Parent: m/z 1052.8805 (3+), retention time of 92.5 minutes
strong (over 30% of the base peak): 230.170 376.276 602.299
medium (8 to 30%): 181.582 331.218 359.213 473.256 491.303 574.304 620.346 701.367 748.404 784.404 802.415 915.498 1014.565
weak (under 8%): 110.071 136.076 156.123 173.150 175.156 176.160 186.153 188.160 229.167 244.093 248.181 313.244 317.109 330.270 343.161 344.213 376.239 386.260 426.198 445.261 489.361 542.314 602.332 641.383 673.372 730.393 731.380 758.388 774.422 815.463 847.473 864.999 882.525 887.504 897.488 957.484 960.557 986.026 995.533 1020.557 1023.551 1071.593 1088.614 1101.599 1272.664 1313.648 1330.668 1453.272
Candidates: {"[TMT6plex]-ENEVTLVSNDVK[TMT6plex]S[Phospho]DQLVQEDK[TMT6plex]": "very strong, 99%"}
Modified residues: a TMT 6/10/11-plex tag on the N-terminus, a TMT 6/10/11-plex tag on K12, phosphorylation on S13 and a TMT 6/10/11-plex tag on K21
Molecular formula: C123[13C]12H226N30[15N]3O50P
Calculated mass: 3155.6208 Da
Error: -0.3 ppm
Share of listed intensity explained: 82%
Bond coverage: 16 of 20
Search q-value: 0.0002
Measured neutral mass: 3155.620 Da
Assignments:
tag ion	230.17
y1	376.28
b3	602.30
b5	802.42
b4	701.37
a3	574.30
b6	915.50
b1	359.21
b2	473.26
a1	331.22
b7	1014.57
y2	491.30
y4	748.40
b5-H2O	784.40
y3	620.35
y5	847.47
a4	673.37
b6-H2O	897.49
b10	1330.67
int. NE	244.09
y7	1088.61
y6	960.56
a6	887.50
b14-H3PO4^2	986.03
a2	445.26
y7-NH3	1071.59
y11-H3PO4^2	865.00
y4-H2O	730.39
y4-NH3	731.38
a5	774.42
y9-H3PO4	1272.66
b8	1101.60
y3-H2O	602.33
y10-H3PO4^2	815.46
int. SND	317.11
int. NEV	343.16
b10-NH3	1313.65

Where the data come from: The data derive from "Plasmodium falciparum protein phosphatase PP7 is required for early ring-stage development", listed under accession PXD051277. Sample organism: Plasmodium falciparum 3D7. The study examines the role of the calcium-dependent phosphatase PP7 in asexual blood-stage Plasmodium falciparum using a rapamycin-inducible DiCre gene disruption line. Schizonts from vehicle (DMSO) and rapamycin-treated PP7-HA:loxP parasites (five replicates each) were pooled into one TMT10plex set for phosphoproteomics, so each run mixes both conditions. Sample details: strain: 3D7 DiCre PP7-HA:loxP; material: schizonts (saponin-lysed parasite pellet); medium: RPMI 1640 with Albumax II in human erythrocytes; extract: SMOAC phosphopeptide enrichment, basic reversed-phase fractionation; tmt channels: vehicle (DMSO) vs rapamycin-induced PP7 disruption, 5 each; fraction: fraction 4. Protease for the digest: trypsin. Which instrument and fragmentation? Orbitrap Eclipse and HCD.